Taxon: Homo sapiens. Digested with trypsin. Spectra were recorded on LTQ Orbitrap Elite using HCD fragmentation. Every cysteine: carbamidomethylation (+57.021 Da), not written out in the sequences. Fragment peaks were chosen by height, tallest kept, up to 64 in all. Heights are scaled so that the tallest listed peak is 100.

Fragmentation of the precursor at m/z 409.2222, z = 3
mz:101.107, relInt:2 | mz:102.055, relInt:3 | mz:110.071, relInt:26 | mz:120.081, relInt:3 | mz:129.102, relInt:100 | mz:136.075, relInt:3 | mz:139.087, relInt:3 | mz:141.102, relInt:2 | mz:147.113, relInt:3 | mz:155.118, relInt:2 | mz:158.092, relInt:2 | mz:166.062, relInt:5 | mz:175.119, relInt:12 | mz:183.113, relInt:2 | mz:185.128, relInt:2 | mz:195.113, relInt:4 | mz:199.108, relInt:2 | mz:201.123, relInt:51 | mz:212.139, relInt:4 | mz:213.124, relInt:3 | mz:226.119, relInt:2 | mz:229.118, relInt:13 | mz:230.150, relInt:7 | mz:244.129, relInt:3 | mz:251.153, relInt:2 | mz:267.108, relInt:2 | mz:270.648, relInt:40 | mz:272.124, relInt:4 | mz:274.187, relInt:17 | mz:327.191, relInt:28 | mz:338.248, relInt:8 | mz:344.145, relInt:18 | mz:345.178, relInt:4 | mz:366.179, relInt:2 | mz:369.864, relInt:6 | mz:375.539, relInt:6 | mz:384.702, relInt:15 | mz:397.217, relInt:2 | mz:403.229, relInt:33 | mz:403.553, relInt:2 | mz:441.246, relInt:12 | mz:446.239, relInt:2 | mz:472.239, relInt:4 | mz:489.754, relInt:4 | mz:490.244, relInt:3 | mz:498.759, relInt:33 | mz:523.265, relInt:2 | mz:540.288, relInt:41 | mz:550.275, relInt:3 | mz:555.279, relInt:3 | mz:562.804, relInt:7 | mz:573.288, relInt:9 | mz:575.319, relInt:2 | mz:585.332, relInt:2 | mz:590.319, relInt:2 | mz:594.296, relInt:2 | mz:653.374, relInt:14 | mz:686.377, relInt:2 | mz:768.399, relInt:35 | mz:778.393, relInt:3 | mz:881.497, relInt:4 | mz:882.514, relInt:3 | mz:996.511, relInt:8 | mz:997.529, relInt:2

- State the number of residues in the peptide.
  10 residues long.

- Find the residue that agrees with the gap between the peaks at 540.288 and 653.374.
  It works out to 113.086, which fits leucine or isoleucine (L/I) (residue mass 113.084).

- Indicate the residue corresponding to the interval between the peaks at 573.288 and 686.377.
  The two peaks differ by 113.089; this matches leucine or isoleucine (L/I), residue mass 113.084.

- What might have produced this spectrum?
  TKDIDIHEVR (confidence 0.99)

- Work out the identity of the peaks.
  101.107 imm K, 102.055 imm E, 110.071 imm H, 158.092 y1-NH3, 175.119 y1, 201.123 DI-CO internal, 212.139 b2-H2O, 213.124 b2-NH3, 229.118 DI internal, 230.150 b2, 244.129 KD internal, 267.108 HE internal, 270.648 y4++, 274.187 y2, 327.191 y5++, 344.145 DID internal, 345.178 b3, 366.179 DIH internal, 375.539 y9+++, 384.702 y6++, 403.229 y3, 441.246 y7++, 472.239 KDID internal, 489.754 y8-H2O++, 490.244 y8-NH3++, 498.759 y8++, 523.265 y4-NH3, 540.288 y4, 555.279 b5-H2O, 562.804 y9++, 573.288 b5, 653.374 y5, 686.377 b6, 768.399 y6, 996.511 y8